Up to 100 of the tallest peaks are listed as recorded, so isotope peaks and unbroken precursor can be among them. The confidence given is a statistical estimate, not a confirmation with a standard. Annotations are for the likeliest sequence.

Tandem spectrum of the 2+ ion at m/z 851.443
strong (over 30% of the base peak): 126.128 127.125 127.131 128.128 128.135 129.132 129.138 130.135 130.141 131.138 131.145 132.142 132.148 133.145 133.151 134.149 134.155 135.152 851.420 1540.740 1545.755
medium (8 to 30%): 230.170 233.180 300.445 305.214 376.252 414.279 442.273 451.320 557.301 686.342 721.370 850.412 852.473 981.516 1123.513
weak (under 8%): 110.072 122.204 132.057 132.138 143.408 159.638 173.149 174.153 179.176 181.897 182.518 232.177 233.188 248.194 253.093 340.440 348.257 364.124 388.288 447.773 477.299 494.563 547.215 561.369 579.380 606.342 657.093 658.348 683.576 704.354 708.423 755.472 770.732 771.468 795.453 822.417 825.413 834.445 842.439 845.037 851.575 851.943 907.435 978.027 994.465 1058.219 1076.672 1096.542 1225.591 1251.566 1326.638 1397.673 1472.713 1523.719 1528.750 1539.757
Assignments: 451.320 = y1 +K(+304.21), 579.380 = y2 +Q, 708.423 = y3 +E, 795.453 = y4 +S, 981.516 = y6 +EG, 1096.542 = y7 +D, 1225.591 = y8 +E, 1326.638 = y9 +T, 376.252 = b1 +(+304.21)-A, 477.299 = b2 +T, 606.342 = b3 +E, 721.370 = b4 +D, 907.435 = b6 +EG, 994.465 = b7 +S, 1123.513 = b8 +E, 1251.566 = b9 +Q, 561.369 = y2-H2O, 348.257 = a1, 842.439 = parent-H2O 2+, 305.214 = whole tag, 126.128 = reporter ion, 127.125 = reporter ion, 127.131 = reporter ion, 128.128 = reporter ion, 128.135 = reporter ion, 129.132 = reporter ion, 129.138 = reporter ion, 130.135 = reporter ion, 130.141 = reporter ion, 131.138 = reporter ion, 131.145 = reporter ion, 132.138 = reporter ion, 132.142 = reporter ion, 132.148 = reporter ion, 133.145 = reporter ion, 133.151 = reporter ion, 134.149 = reporter ion, 134.155 = reporter ion, 135.152 = reporter ion
What it could be:
- (+304.21)-ATEDEGSEQK(+304.21) (very strong, 99%)
Formula: C58[13C]14H118N14[15N]4O28
Theoretical neutral mass: 1700.8714 Da
Share of listed intensity explained: 77%
Bonds covered: 8 of 9
Source protein: Antithrombin-III (SERPINC1, P01008)
Protein positions: 62-71
Precursor neutral mass: 1700.871 Da
Order taken from the database: E5-G6

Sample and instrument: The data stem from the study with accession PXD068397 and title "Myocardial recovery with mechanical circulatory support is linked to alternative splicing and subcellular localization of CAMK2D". Taxonomy: Homo sapiens. Digestion protease: trypsin. The data come from Q Exactive HF-X. Note that fragments of known charge are reported as if singly charged.